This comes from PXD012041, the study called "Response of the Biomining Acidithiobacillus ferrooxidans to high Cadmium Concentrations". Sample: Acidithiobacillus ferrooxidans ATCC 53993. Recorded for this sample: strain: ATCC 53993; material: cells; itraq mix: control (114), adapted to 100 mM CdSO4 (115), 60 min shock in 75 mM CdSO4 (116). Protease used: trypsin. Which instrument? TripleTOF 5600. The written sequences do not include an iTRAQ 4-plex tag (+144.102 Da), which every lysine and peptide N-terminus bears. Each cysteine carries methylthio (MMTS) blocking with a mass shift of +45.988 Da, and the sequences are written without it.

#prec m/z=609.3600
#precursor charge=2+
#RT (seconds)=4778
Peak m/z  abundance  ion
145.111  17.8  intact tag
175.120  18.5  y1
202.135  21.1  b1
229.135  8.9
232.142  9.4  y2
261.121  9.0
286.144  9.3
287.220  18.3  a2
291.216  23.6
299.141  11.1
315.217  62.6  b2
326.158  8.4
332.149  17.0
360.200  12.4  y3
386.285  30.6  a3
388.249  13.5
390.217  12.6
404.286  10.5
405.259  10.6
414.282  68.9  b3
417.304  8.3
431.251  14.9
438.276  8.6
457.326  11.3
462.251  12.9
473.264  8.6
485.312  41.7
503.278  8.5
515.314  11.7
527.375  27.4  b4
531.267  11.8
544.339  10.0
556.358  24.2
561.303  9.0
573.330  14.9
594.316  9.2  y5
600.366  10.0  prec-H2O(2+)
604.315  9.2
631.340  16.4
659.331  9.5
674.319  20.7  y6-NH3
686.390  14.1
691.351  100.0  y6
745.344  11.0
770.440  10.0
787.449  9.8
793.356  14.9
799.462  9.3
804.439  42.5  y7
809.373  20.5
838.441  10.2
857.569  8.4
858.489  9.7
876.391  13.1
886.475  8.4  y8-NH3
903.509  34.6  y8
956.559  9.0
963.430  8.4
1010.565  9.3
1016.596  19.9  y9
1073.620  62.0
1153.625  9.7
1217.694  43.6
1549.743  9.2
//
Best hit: GLVLPYAQGR 99%
Mods: only the fixed ones; Cleavages seen: 8 of 9; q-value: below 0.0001; Observed mass: 1216.705 Da